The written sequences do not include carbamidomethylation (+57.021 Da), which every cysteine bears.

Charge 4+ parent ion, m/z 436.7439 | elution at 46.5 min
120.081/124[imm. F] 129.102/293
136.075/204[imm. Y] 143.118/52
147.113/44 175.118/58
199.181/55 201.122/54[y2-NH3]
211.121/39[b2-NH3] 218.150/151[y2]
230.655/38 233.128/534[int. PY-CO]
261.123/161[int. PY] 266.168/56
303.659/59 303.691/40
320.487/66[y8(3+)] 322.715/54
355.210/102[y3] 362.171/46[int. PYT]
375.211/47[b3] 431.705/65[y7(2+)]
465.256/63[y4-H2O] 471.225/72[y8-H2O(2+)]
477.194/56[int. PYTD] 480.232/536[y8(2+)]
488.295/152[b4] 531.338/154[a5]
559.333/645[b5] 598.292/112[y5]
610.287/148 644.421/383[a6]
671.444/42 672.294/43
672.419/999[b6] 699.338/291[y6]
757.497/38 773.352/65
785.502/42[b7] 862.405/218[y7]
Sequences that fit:
1) ARFLALLPYTDQHKA | 99%
Chemical formula: C81H126N22O21
Theoretical neutral mass: 1742.9468 Da
Observed mass: 1742.946 Da

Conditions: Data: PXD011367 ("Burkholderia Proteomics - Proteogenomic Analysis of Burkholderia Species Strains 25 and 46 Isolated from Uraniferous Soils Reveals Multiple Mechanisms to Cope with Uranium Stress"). This one is from Burkholderia sp. H5.7(2011). Sample details: strain: SRS-46; genome: SAMN08567954; material: cells; treatment: uranyl nitrate; dose: 1000 µM uranium; time: 1 day; medium: 4 M medium with 0.04% yeast extract. Cleaved with trypsin. The instrument was Q Exactive.